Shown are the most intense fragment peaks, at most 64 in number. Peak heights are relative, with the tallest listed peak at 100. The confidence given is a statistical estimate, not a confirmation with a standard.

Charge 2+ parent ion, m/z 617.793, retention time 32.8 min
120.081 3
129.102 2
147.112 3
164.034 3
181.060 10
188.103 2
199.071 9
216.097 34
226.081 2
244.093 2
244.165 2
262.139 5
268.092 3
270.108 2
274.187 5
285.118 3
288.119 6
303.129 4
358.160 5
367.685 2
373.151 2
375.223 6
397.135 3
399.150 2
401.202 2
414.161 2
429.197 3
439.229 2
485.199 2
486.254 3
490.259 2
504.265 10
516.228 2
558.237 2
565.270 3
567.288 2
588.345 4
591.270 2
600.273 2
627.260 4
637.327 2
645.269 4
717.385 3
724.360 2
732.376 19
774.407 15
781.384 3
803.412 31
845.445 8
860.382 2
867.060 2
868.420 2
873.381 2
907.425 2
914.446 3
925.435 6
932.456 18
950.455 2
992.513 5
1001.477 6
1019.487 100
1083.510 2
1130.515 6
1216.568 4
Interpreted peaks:
y9+	1019.487
b2+	216.097
y7+	803.412
y6+	732.376
y8+	932.456
y4+	504.265
b2-NH3+	199.071
int. SEA	288.119
y3+	375.223
y10-NH3+	1130.515
y9-H2O+	1001.477
y2+	262.139
int. LDE	358.160
b3+	303.129
y8-H2O+	914.446
b3-H2O+	285.118
int. EALD	429.197
y4-H2O+	486.254
y1+	147.112
y10-H2O++	565.270
y1-H2O+	129.102
b4-H2O+	414.161
int. SEAL	401.202
b5-H2O+	485.199
int. SEA-H2O	270.108
a2+	188.103
Sequences that fit:
  SQSEALDELDK (high, 99%)
Modifications: none | Formula: C50H83N13O23 | Calculated monoisotopic mass: 1233.5725 Da | Share of listed intensity explained: 70% | Precursor neutral mass: 1233.571 Da | Residues whose order the peaks leave open: S1-Q2, L6-D7

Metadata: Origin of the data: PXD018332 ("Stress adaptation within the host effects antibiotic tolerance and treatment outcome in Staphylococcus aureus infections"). The sample derives from Staphylococcus aureus. Digestion of the proteins employed trypsin. Mass spectrometer: Q Exactive.